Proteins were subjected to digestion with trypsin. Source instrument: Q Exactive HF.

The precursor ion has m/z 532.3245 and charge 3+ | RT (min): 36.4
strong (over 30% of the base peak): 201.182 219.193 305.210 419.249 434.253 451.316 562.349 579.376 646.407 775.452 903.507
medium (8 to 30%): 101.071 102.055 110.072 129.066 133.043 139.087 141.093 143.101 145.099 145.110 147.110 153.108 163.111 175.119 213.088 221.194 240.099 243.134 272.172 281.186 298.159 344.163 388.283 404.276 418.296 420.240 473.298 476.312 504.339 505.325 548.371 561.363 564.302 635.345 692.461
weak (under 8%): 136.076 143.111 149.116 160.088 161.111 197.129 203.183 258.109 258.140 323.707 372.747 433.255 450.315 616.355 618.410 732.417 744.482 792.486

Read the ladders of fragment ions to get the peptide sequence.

The precursor ion at m/z 532.3245 carries charge 3+, so its neutral mass is 1593.952 Da.

y fragments, read from the C-terminus, starting with one water and one proton (19.018):
y1 451.316: +432.298 = K(+304.21)
y2 579.376: +128.060 = Q
y3 692.461: +113.085 = L/I
End of the y ladder to MH+: 902.50 = a stretch that the mass alone does not identify

b series, reading in from the N-terminus, initial value a proton (1.007):
b1 434.253: +433.246 = E with the terminal +304.21
b3 646.407: +212.154 = a gap consistent with L/I + V
b4 775.452: +129.045 = E
b5 903.507: +128.055 = Q
Last b -> MH+ - H2O (whole peptide): 673.44 = a stretch that the mass alone does not identify

From these steps alone: (itraq8)-E<212.154>EQLQK(itraq8). L stands for leucine or isoleucine, which have the same mass.

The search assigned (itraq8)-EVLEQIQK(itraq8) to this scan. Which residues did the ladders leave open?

212.154 Da is VL, whose residues add up to 212.152.
The whole peptide comes to 1593.955 Da, against 1593.952 measured.

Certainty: 0.99
Ions assigned: 451.316 = y1, 434.253 = b1, 646.407 = b3, 562.349 = y2-NH3, 903.507 = b5, 579.376 = y2, 775.452 = b4, 305.210 = intact tag, 102.055 = immonium E, 101.071 = immonium Q, 561.363 = y2-H2O, 692.461 = y3, 505.325 = a2, 618.410 = a3